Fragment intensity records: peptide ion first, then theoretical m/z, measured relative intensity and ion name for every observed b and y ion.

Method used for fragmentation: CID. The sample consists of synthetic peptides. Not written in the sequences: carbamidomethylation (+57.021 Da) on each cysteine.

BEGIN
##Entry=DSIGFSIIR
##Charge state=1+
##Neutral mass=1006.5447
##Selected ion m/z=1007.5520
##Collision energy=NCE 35
• 488.319: 1 y4
• 520.240: 1 b5
• 692.409: 2 y6
• 720.356: 1 b7
• 833.440: 1 b8
• 892.525: 100 y8
END

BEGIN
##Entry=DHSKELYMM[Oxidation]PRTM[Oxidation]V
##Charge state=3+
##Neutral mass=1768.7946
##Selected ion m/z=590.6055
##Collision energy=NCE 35
• 253.093: 21 b2
• 265.122: 4 y2
• 310.165: 5 y5 2+
• 340.125: 3 b3
• 355.677: 4 b6 2+
• 366.169: 3 y3
• 383.683: 7 y6 2+
• 437.209: 9 b7 2+
• 449.203: 15 y7 2+
• 468.220: 5 b4
• 502.729: 19 b8 2+
• 522.270: 9 y4
• 530.735: 20 y8 2+
• 576.247: 36 b9 2+
• 619.323: 100 y5
• 702.824: 9 b11 2+
• 710.347: 11 b6
• 715.846: 8 y11 2+
• 753.347: 7 b12 2+
• 759.362: 61 y12 2+
• 766.359: 27 y6
• 826.865: 23 b13 2+
• 827.891: 4 y13 2+
• 873.410: 9 b7
• 897.399: 16 y7
• 1004.451: 3 b8
• 1060.462: 3 y8
• 1151.486: 1 b9
END

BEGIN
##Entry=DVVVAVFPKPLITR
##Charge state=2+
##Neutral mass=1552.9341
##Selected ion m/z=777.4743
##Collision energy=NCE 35
• 314.171: 12 b3
• 389.251: 1 y3
• 413.239: 13 b4
• 484.277: 28 b5
• 486.305: 7 y8 2+
• 535.840: 5 y9 2+
• 571.358: 14 y10 2+
• 583.345: 17 b6
• 599.388: 12 y5
• 620.892: 24 y11 2+
• 639.895: 1 b12 2+
• 670.427: 11 y12 2+
• 690.419: 1 b13 2+
• 719.961: 4 y13 2+
• 727.482: 8 y6
• 730.413: 7 b7
• 824.535: 100 y7
• 827.466: 2 b8
• 955.561: 2 b9
• 971.604: 71 y8
• 1070.672: 31 y9
• 1141.709: 28 y10
• 1240.778: 8 y11
• 1379.830: 2 b13
END

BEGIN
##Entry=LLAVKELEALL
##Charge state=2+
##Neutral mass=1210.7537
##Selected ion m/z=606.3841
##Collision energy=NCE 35
• 227.175: 14 b2
• 245.186: 12 y2
• 298.213: 11 b3
• 316.223: 6 y3
• 397.281: 17 b4
• 445.266: 16 y4
• 448.776: 1 b8 2+
• 484.295: 56 b9 2+
• 525.376: 5 b5
• 540.837: 100 b10 2+
• 549.842: 2 y10 2+
• 558.350: 1 y5
• 654.419: 4 b6
• 687.392: 3 y6
• 767.503: 40 b7
• 815.487: 16 y7
• 896.545: 29 b8
• 914.556: 9 y8
• 967.582: 86 b9
• 985.593: 39 y9
• 1080.666: 18 b10
END

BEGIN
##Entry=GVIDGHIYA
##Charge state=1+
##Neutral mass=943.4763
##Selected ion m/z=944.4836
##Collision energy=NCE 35
• 503.261: 2 y4
• 560.283: 4 y5
• 579.289: 29 b6
• 675.310: 6 y6
• 692.373: 100 b7
• 788.394: 4 y7
• 855.436: 50 b8
END

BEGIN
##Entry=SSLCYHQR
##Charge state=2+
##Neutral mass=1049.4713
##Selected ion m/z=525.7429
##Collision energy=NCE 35
• 175.071: 15 b2
• 288.155: 4 b3
• 303.178: 47 y2
• 374.658: 1 b6 2+
• 382.169: 35 y5 2+
• 438.687: 100 b7 2+
• 440.236: 62 y3
• 448.186: 8 b4
• 482.227: 38 y7 2+
• 603.300: 68 y4
• 611.249: 4 b5
• 748.308: 38 b6
• 763.330: 74 y5
• 876.367: 31 b7
END

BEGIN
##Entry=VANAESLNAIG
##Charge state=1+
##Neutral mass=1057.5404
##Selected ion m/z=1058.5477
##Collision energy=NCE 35
• 485.235: 3 b5
• 572.267: 1 b6
• 574.320: 1 y6
• 685.352: 5 b7
• 703.362: 1 y7
• 799.394: 6 b8
• 870.432: 42 b9
• 888.442: 1 y9
• 983.516: 100 b10
END

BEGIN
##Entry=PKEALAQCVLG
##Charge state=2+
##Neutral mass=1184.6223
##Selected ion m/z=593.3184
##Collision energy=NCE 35
• 189.123: 10 y2
• 226.155: 13 b2
• 270.163: 2 b5 2+
• 288.192: 3 y3
• 355.198: 9 b3
• 369.711: 5 b7 2+
• 426.235: 20 b4
• 448.222: 20 y4
• 449.726: 15 b8 2+
• 499.260: 60 b9 2+
• 539.319: 78 b5
• 544.792: 5 y10 2+
• 555.802: 100 b10 2+
• 576.281: 24 y5
• 610.356: 49 b6
• 647.318: 15 y6
• 738.414: 51 b7
• 760.402: 6 y7
• 831.439: 2 y8
• 898.445: 13 b8
• 960.482: 3 y9
• 997.514: 49 b9
• 1088.577: 2 y10
END

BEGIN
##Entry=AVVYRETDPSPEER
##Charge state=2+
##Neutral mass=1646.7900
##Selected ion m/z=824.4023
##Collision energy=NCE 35
• 304.162: 3 y2
• 714.342: 92 y6
• 934.463: 100 b8
• 1344.643: 4 b12
• 1473.686: 2 b13
END

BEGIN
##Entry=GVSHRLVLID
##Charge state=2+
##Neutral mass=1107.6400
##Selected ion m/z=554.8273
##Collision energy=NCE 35
• 247.129: 5 y2
• 325.690: 2 b6 2+
• 360.213: 4 y3
• 375.224: 13 b7 2+
• 381.188: 1 b4
• 431.767: 70 b8 2+
• 433.266: 3 y7 2+
• 459.281: 2 y4
• 476.782: 11 y8 2+
• 488.309: 100 b9 2+
• 526.317: 6 y9 2+
• 537.289: 9 b5
• 650.373: 4 b6
• 728.466: 3 y6
• 749.442: 27 b7
• 862.526: 24 b8
• 865.525: 2 y7
• 952.557: 3 y8
END

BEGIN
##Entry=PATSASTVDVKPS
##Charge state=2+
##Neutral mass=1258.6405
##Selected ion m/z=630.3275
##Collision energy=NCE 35
• 203.103: 54 y2
• 270.145: 12 b3
• 331.198: 46 y3
• 357.177: 8 b4
• 373.208: 4 y7 2+
• 416.724: 4 y8 2+
• 428.214: 28 b5
• 430.266: 54 y4
• 452.243: 3 y9 2+
• 495.759: 10 y10 2+
• 515.246: 14 b6
• 529.280: 14 b11 2+
• 545.293: 49 y5
• 546.283: 14 y11 2+
• 577.806: 90 b12 2+
• 581.801: 22 y12 2+
• 616.294: 6 b7
• 644.361: 13 y6
• 715.362: 13 b8
• 745.409: 24 y7
• 830.389: 77 b9
• 832.441: 55 y8
• 903.478: 21 y9
• 929.457: 64 b10
• 990.510: 22 y10
• 1057.552: 100 b11
• 1091.558: 35 y11
• 1162.595: 6 y12
END

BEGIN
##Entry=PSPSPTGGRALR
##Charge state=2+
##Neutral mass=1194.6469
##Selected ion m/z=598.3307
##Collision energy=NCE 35
• 175.119: 4 y1
• 185.092: 5 b2
• 282.145: 1 b3
• 359.240: 4 y3
• 369.177: 3 b4
• 414.246: 11 y8 2+
• 419.214: 2 b9 2+
• 454.733: 2 b10 2+
• 457.762: 3 y9 2+
• 466.230: 2 b5
• 506.288: 100 y10 2+
• 511.275: 2 b11 2+
• 549.804: 24 y11 2+
• 567.277: 9 b6
• 572.363: 3 y5
• 629.384: 2 y6
• 730.432: 3 y7
• 827.485: 13 y8
• 837.421: 7 b9
• 908.458: 2 b10
• 914.517: 4 y9
• 1011.569: 7 y10
• 1021.543: 22 b11
END

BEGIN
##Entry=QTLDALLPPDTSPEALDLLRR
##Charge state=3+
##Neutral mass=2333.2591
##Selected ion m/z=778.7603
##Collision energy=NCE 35
• 557.388: 2 y4
• 635.859: 8 y11 2+
• 642.346: 3 b6
• 693.373: 4 y12 2+
• 741.899: 2 y13 2+
• 755.430: 11 b7
• 790.426: 100 y14 2+
• 846.968: 31 y15 2+
• 903.510: 14 y16 2+
• 939.028: 9 y17 2+
• 996.542: 7 y18 2+
• 1053.084: 7 y19 2+
END